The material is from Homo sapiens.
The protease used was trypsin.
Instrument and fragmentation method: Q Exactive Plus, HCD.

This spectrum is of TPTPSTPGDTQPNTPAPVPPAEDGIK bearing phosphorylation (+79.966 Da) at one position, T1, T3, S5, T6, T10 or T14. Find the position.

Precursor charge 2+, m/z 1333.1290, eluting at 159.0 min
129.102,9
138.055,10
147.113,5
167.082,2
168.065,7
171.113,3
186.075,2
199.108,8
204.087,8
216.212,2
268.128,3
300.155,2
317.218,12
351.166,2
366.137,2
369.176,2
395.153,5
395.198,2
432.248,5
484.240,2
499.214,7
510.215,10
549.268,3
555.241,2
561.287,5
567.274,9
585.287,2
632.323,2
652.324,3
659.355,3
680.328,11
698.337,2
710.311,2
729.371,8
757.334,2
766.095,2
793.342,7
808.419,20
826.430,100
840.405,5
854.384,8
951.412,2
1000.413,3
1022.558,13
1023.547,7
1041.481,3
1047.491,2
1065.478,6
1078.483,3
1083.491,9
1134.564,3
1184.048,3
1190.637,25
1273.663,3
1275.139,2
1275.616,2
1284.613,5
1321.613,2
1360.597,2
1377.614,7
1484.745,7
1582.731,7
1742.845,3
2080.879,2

The ion evidence from b11 at 1083.491 and y15 at 1582.731 matches a modified T14 and not a modification on T10. The observation of b9 at 854.384, b11 at 1083.491 and y15 at 1582.731 is consistent with T14 and inconsistent with T6. There is a fit between b9 at 854.384, b11 at 1083.491 and y15 at 1582.731 and T14, and none between b9 at 854.384, b11 at 1083.491 and y15 at 1582.731 and S5. With the modification at T14, the peptide reads TPTPSTPGDTQPNT(+79.97)PAPVPPAEDGIK.

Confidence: near certain, 99%
Fragment matches: y8 (826.430), y12 (1190.637), y8-H2O (808.419), y10 (1022.558), y3 (317.218), internal PPAED (510.215), b11 (1083.491), b6-H2O (567.274), y1-H2O (129.102), b2 (199.108), b9 (854.384), y7 (729.371), b14-H3PO4 (1377.614), internal PGDTQ (499.214), y15 (1582.731), b11-H2O (1065.478), y5 (561.287), y1 (147.113), y4 (432.248), y13-H3PO4 (1273.663), a2 (171.113), y23-H3PO4^2 (1134.564), b6 (585.287), b3 (300.155), y6 (632.323), internal PSTPGD (555.241), b5 (484.240)